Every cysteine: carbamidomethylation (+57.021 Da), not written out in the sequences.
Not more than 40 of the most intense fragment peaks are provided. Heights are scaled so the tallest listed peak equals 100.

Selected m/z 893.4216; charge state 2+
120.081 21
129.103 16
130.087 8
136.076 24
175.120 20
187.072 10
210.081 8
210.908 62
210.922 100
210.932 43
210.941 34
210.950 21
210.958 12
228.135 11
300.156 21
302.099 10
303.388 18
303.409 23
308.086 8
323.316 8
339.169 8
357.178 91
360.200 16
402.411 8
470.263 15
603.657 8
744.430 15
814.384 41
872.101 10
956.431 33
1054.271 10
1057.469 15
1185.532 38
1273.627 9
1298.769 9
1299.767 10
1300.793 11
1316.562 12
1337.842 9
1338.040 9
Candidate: [Formyl]-LSAGLMGANEPNQDGQR
Conf.: very likely
Calculated monoisotopic mass: 1784.8112 Da; Mass error: +9.8 ppm; Share of listed intensity explained: 32%; Bonds covered: 8 of 16; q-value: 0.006; Protein: 3-hydroxyacyl-CoA dehydrogenase type-2 (scu, O18404); Position in protein: 125-141; Taxon: Drosophila melanogaster; Residues the ladder does not order: L1-A3, G7-A8, N9-E10, P11-D14, G15-Q16
Ions assigned: 175.120: y1; 360.200: y3; 814.384: y7; 1057.469: y9; 1185.532: y11; 1316.562: y12; 300.156: b3; 357.178: b4; 470.263: b5; 339.169: b4-H2O

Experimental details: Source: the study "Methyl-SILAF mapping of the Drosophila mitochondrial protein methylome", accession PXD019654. The sample was prepared from Drosophila melanogaster. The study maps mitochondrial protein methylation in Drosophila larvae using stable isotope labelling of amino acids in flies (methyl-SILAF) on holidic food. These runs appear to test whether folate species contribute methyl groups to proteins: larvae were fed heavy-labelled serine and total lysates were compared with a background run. Digest: trypsin. The method of fragmentation was HCD.